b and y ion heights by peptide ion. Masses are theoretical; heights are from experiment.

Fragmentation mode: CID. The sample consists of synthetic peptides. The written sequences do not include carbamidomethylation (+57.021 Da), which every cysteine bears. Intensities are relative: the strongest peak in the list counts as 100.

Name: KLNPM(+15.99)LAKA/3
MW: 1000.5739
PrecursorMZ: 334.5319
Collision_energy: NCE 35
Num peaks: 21
145.097 1 y3(2+)
178.618 1 b3(2+)
218.150 3 y2
227.145 1 b4(2+)
242.186 4 b2
275.157 1 y5(2+)
289.187 15 y3
300.662 31 b5(2+)
323.683 100 y6(2+)
356.229 25 b3
357.204 16 b6(2+)
380.705 7 y7(2+)
392.723 4 b7(2+)
402.271 30 y4
437.247 1 y8(2+)
453.282 3 b4
456.770 11 b8(2+)
549.307 1 y5
600.317 7 b5
713.401 1 b6
784.439 1 b7

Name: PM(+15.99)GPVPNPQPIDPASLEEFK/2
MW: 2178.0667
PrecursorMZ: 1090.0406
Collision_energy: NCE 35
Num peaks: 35
399.170 1 b4
423.224 1 y3
498.238 12 b5
552.266 2 y4
595.291 1 b6
623.322 1 y11(2+)
665.350 2 y5
709.334 15 b7
735.877 2 y13(2+)
752.383 4 y6
792.899 1 y14(2+)
806.387 1 b8
823.420 2 y7
920.472 100 y8
934.445 17 b9
939.486 2 y17(2+)
1031.498 1 b10
1035.499 12 y9
1144.582 8 b11
1148.583 1 y10
1245.636 33 y11
1259.609 66 b12
1356.662 1 b13
1373.695 1 y12
1427.699 3 b14
1470.747 31 y13
1514.731 1 b15
1584.790 1 y14
1627.815 2 b16
1681.843 36 y15
1756.857 3 b17
1780.912 1 y16
1877.964 1 y17
1885.900 4 b18
1934.986 2 y18

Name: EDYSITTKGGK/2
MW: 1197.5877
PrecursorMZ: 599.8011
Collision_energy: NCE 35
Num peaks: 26
204.134 1 y2
245.077 3 b2
261.156 4 y3
296.177 1 y6(2+)
352.719 1 y7(2+)
389.251 2 y4
396.235 2 y8(2+)
408.140 2 b3
469.727 1 b8(2+)
477.766 35 y9(2+)
490.298 6 y5
495.172 2 b4
498.238 2 b9(2+)
526.748 4 b10(2+)
535.280 9 y10(2+)
591.346 100 y6
608.256 1 b5
704.430 10 y7
709.304 2 b6
791.462 17 y8
810.352 3 b7
938.447 1 b8
954.525 5 y9
995.468 1 b9
1052.490 3 b10
1069.552 2 y10

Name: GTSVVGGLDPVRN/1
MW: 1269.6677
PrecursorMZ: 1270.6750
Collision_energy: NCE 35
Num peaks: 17
388.230 1 y3
485.283 100 y4
501.267 1 b6
558.288 1 b7
600.310 1 y5
671.372 1 b8
713.394 1 y6
770.416 1 y7
786.399 2 b9
827.437 1 y8
883.452 1 b10
926.505 1 y9
982.520 1 b11
1025.574 2 y10
1112.606 5 y11
1138.621 37 b12
1213.654 1 y12

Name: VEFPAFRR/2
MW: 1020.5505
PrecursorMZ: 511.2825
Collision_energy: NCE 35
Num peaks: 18
175.119 4 y1
229.118 7 b2
275.166 1 y4(2+)
323.693 14 y5(2+)
331.220 1 y2
376.187 1 b3
397.227 100 y6(2+)
424.227 1 b7(2+)
461.748 3 y7(2+)
473.239 1 b4
478.288 2 y3
544.277 1 b5
549.326 2 y4
646.378 7 y5
691.345 1 b6
793.447 2 y6
847.446 5 b7
922.489 1 y7

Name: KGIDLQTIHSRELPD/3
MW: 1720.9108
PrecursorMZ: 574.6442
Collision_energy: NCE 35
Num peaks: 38
186.124 1 b2
231.098 8 y2
264.163 1 b5(2+)
299.208 1 b3
315.166 1 y5(2+)
328.192 1 b6(2+)
344.182 2 y3
378.716 1 b7(2+)
414.235 2 b4
427.212 7 y7(2+)
435.258 1 b8(2+)
473.224 1 y4
483.754 3 y8(2+)
503.788 3 b9(2+)
527.319 5 b5
534.278 2 y9(2+)
547.304 4 b10(2+)
598.307 1 y10(2+)
625.354 1 b11(2+)
629.325 1 y5
654.849 6 y11(2+)
655.377 6 b6
689.875 2 b12(2+)
712.362 3 y12(2+)
716.357 6 y6
746.418 13 b13(2+)
756.425 3 b7
768.904 3 y13(2+)
794.944 100 b14(2+)
797.415 21 y14(2+)
853.416 8 y7
869.509 2 b8
966.500 1 y8
1006.568 1 b9
1067.548 1 y9
1195.607 1 y10
1249.701 1 b11
1308.691 1 y11

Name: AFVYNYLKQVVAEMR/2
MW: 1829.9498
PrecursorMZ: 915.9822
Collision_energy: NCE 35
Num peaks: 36
306.159 20 y2
318.181 6 b3
435.202 9 y3
480.768 2 y8(2+)
481.245 3 b4
500.269 1 b8(2+)
506.239 25 y4
537.310 4 y9(2+)
564.298 2 b9(2+)
595.287 6 b5
605.308 32 y5
613.832 5 b10(2+)
618.842 5 y10(2+)
663.366 3 b11(2+)
675.864 13 y11(2+)
704.376 40 y6
757.395 64 y12(2+)
758.351 25 b6
763.406 3 b13(2+)
806.929 50 y13(2+)
832.435 100 y7
871.435 18 b7
880.464 13 y14(2+)
960.530 100 y8
999.530 4 b8
1073.614 85 y9
1127.588 14 b9
1226.657 14 b10
1236.677 51 y10
1325.725 13 b11
1350.720 38 y11
1396.762 6 b12
1513.783 21 y12
1525.805 13 b13
1612.852 3 y13
1656.845 7 b14

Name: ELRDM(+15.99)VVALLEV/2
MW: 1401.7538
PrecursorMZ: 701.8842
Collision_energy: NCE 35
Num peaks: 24
243.134 8 b2
247.129 5 y2
360.213 9 y3
380.687 1 b6(2+)
399.235 2 b3
430.221 1 b7(2+)
465.739 5 b8(2+)
473.297 9 y4
514.262 3 b4
522.281 15 b9(2+)
544.334 6 y5
578.823 31 b10(2+)
637.363 5 y11(2+)
643.345 100 b11(2+)
643.403 100 y6
661.297 6 b5
742.471 1 y7
760.366 3 b6
859.434 10 b7
889.506 1 y8
930.471 13 b8
1004.533 1 y9
1043.555 24 b9
1156.639 19 b10

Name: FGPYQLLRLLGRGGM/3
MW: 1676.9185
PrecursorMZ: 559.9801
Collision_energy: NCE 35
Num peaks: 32
205.097 5 b2
207.080 1 y2
239.116 1 y5(2+)
264.101 1 y3
302.150 1 b3
352.200 1 y7(2+)
420.202 1 y4
430.250 14 y8(2+)
465.213 2 b4
477.224 30 y5
486.792 17 y9(2+)
488.274 13 b8(2+)
543.334 13 y10(2+)
544.816 12 b9(2+)
590.308 7 y6
593.272 3 b5
601.358 12 b10(2+)
607.364 21 y11(2+)
629.869 1 b11(2+)
688.895 29 y12(2+)
703.392 8 y7
706.356 1 b6
707.919 1 b12(2+)
736.430 1 b13(2+)
737.422 100 y13(2+)
764.941 2 b14(2+)
765.932 63 y14(2+)
819.440 2 b7
859.493 1 y8
972.577 1 y9
975.541 1 b8
1088.625 1 b9